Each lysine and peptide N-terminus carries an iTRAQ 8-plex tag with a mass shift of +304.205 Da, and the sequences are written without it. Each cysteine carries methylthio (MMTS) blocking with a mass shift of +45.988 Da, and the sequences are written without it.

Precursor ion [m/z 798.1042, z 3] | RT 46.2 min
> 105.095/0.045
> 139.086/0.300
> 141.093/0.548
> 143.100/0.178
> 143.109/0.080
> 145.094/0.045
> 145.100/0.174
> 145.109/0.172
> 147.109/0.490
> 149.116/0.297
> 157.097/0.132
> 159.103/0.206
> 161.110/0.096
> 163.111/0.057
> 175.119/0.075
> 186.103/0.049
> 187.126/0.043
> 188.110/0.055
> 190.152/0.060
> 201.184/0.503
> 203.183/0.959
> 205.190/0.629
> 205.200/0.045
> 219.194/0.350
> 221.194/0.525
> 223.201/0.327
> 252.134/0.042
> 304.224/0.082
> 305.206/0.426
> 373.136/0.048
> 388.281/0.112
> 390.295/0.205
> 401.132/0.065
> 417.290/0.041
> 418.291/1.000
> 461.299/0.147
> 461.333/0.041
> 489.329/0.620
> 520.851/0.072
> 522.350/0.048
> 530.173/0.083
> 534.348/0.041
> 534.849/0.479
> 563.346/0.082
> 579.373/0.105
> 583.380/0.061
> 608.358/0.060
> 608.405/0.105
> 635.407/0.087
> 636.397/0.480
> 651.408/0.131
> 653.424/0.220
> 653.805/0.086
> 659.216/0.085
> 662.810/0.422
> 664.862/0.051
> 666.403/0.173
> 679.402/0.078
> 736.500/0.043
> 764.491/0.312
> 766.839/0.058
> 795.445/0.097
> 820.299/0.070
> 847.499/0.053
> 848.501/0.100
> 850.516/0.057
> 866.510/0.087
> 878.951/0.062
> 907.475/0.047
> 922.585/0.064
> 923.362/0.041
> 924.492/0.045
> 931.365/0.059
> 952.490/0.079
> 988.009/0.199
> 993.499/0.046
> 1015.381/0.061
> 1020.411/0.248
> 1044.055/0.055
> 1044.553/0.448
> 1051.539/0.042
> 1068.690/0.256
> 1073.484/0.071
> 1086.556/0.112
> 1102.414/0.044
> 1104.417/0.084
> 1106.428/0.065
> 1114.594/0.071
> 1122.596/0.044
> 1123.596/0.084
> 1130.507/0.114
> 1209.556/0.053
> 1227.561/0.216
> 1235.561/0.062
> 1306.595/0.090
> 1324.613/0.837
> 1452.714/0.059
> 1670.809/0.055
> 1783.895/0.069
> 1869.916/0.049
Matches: {"IAFKPPGCEESGKA": "99%"}
Molecular formula: C85[13C]21H174N25[15N]3O29S2; Monoisotopic mass: 2391.3059 Da; Backbone bonds with an ion: 12 of 13; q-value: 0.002; Observed mass: 2391.291 Da; Termini: one end was not made by the enzyme
Peak annotations:
| m/z | ion |
|---|---|
| 252.13 | internal-PPG |
| 390.30 | a1 |
| 418.29 | b1 |
| 461.33 | a2 |
| 489.33 | b2 |
| 522.35 | y2 |
| 530.17 | internal-PPGCE |
| 534.85 | b4 2+ |
| 579.37 | y3 |
| 583.38 | b5 2+ |
| 608.41 | a3 |
| 636.40 | b3 |
| 651.41 | b7-H2O 2+ |
| 653.81 | y10-H2O 2+ |
| 659.22 | internal-PPGCEE |
| 662.81 | y10 2+ |
| 666.40 | y4 |
| 795.45 | y5 |
| 878.95 | y11 2+ |
| 907.48 | b11 2+ |
| 924.49 | y6 |
| 952.49 | y12 2+ |
| 988.01 | y13 2+ |
| 1068.69 | b4 |
| 1073.48 | y7 |
| 1130.51 | y8 |
| 1209.56 | y9-H2O |
| 1227.56 | y9 |
| 1306.60 | y10-H2O |
| 1324.61 | y10 |

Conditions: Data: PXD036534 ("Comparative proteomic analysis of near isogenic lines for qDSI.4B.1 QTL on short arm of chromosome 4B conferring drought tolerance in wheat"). The sample comes from Triticum aestivum. Recorded for this sample: strain: near-isogenic line pair qDSI.4B.1-8; material: flag leaf; time: 7 days after anthesis; fraction: 8. Enzyme used for proteolysis: trypsin. Run on Q Exactive HF.